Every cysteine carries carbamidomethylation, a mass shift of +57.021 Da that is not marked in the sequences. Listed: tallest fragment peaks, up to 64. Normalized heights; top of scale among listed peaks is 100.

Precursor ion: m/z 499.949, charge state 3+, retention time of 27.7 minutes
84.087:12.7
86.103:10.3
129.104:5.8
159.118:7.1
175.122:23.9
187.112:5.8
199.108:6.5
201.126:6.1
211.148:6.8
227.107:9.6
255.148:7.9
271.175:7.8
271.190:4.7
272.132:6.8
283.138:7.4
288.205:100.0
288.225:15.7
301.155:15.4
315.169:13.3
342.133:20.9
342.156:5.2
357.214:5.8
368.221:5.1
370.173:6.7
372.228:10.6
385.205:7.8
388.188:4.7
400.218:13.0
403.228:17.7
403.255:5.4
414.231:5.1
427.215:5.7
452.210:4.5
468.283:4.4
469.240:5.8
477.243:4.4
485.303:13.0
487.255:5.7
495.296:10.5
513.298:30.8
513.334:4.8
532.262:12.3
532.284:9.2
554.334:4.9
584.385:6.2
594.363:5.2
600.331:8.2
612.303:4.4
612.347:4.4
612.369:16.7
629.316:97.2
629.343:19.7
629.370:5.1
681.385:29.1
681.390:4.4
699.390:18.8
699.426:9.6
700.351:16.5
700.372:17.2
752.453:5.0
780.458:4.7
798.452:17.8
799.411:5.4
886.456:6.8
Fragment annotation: y1 (175.122) | y2 (288.205) | y3 (403.228) | y4 (532.262) | y5 (629.316) | y5++ (315.169) | y7++ (414.231) | b3 (301.155) | y2-NH3 (271.175) | y3-H2O (385.205) | y5-NH3 (612.303) | b3-H2O (283.138) | b8-H2O (752.453) | int PED (342.133)
Suggested sequence: KGDALVSVVPEDLR
Conf.: 0.99
Mods: none
Calculated monoisotopic mass: 1496.8199 Da
Intensity explained: 42%
Species: Helicobacter pylori
Measured neutral mass: 1496.825 Da

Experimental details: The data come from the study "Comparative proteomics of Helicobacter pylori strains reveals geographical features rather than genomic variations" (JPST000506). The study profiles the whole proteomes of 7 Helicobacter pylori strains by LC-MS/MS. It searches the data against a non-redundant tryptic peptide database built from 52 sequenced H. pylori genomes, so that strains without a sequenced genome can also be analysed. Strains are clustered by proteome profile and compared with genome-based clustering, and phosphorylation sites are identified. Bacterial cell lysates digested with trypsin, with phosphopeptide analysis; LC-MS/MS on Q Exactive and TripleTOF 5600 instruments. Experimental condition: organism: Helicobacter pylori. Cleavage enzyme: trypsin.